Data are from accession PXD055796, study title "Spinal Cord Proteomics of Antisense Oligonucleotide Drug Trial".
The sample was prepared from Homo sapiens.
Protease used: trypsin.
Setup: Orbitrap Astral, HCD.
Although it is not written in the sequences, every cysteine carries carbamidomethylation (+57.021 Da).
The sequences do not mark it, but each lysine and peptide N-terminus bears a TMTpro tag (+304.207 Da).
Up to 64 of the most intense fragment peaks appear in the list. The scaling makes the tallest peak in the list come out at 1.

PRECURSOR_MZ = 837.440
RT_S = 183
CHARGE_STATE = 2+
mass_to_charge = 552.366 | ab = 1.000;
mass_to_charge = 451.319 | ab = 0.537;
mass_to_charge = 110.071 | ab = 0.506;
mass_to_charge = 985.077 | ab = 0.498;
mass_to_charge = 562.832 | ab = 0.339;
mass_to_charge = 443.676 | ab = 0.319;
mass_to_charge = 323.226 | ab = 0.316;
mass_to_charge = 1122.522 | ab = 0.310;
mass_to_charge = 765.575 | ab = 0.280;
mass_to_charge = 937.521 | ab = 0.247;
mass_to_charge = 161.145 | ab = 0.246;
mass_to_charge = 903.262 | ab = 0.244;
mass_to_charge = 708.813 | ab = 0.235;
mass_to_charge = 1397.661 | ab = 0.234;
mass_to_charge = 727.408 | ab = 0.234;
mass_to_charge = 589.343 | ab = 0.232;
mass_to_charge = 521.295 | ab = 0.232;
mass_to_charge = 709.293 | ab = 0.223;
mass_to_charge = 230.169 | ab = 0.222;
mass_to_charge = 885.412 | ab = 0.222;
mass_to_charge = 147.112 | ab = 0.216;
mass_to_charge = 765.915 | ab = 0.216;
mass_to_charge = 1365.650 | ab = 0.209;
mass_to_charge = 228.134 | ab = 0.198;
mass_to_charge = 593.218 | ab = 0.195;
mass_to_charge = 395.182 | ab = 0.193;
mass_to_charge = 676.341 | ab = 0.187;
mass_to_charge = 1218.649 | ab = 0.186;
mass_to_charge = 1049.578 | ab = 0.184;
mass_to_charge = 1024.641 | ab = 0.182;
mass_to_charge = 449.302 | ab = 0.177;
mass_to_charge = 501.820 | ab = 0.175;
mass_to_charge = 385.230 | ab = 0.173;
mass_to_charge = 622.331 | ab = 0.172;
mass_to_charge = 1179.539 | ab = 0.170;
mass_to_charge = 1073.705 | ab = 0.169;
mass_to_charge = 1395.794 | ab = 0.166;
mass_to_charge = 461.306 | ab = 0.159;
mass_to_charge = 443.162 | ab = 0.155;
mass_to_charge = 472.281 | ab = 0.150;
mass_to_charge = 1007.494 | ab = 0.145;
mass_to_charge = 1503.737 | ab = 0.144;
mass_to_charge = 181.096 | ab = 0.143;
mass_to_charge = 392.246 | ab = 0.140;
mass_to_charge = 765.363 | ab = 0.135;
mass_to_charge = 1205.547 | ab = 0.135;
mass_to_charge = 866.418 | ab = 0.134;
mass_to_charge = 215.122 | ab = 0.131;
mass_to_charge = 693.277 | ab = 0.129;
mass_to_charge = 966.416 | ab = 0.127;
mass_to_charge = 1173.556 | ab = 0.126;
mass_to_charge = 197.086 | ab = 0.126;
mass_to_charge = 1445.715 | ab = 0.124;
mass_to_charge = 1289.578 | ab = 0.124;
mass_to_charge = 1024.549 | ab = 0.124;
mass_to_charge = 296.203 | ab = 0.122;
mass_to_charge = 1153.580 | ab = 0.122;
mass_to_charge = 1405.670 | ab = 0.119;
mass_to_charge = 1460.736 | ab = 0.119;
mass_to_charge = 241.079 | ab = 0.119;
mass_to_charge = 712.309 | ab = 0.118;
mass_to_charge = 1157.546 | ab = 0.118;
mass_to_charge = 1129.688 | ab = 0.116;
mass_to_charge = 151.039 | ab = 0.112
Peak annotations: y1 at 451.319; y2 at 552.366; y6 at 1024.549; y7 at 1153.580; b1 at 392.246; b2 at 521.295; b4 at 765.363; b6 at 1007.494; b7 at 1122.522; b8-H2O at 1205.547; a3 at 622.331
Peptide matches:
* SEEDELDTK: near certain
Mods: only the fixed ones; Chemical formula: C58[13C]14H118N12[15N]4O28; Explained intensity: 23%; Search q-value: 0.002; Organism: Homo sapiens; Observed mass: 1672.865 Da; Cleavage: one end was not made by the enzyme; Residues the ladder does not order: E5-L6